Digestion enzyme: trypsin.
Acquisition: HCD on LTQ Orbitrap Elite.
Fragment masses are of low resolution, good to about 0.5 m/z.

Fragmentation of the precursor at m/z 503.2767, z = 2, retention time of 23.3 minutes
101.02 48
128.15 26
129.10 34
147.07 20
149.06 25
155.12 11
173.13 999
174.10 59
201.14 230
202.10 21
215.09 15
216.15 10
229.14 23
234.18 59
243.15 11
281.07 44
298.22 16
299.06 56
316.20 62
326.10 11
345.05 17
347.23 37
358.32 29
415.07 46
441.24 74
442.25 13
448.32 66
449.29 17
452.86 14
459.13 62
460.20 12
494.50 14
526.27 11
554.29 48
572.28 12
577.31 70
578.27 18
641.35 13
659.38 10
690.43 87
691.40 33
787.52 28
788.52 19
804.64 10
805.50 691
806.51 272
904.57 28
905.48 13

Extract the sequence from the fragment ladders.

The 2+ precursor ion, m/z 503.2767, has neutral mass 1004.539 Da.

Stepping through the y ions from the C-terminus, beginning from water plus a proton (19.018):
y2 234.18: +215.16 = a gap consistent with K/Q + S, or N + T
y3 347.23: +113.05 = L/I
y4 448.32: +101.09 = T
y5 577.31: +128.99 = E
y6 690.43: +113.12 = L/I
y7 805.50: +115.07 = D
y8 904.57: +99.07 = V
Interval from the last y ion to the full peptide (MH+): 100.98 = T

b ladder, starting at 1.007 for a proton, read from the N-terminus:
b2 201.14: +200.13 = a gap consistent with A + E, or C + P, or L/I + S, or T + V
b3 316.20: +115.06 = D
b 659.38: +343.18 = a gap, left open
Interval from the last b ion to the full peptide (MH+ less H2O): 328.16 = a gap, left open

These steps get as far as TVDLETL<215.16>, leaving the gaps open. Each L may be isoleucine.

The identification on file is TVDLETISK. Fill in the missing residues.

215.16: SK, 215.127 by calculation
Whole peptide: calculated 1004.539 Da, measured 1004.539.

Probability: 0.99
Assignments: 173.13 -> a2, 805.50 -> y7, 806.51 -> y7 M+1, 201.14 -> b2, 690.43 -> y6, 577.31 -> y5, 448.32 -> y4, 316.20 -> b3, 234.18 -> y2, 347.23 -> y3, 129.10 -> y1-H2O, 691.40 -> y6 M+1, 787.52 -> y7-H2O, 904.57 -> y8, 578.27 -> y5 M+1, 449.29 -> y4 M+1, 905.48 -> y8 M+1, 659.38 -> b6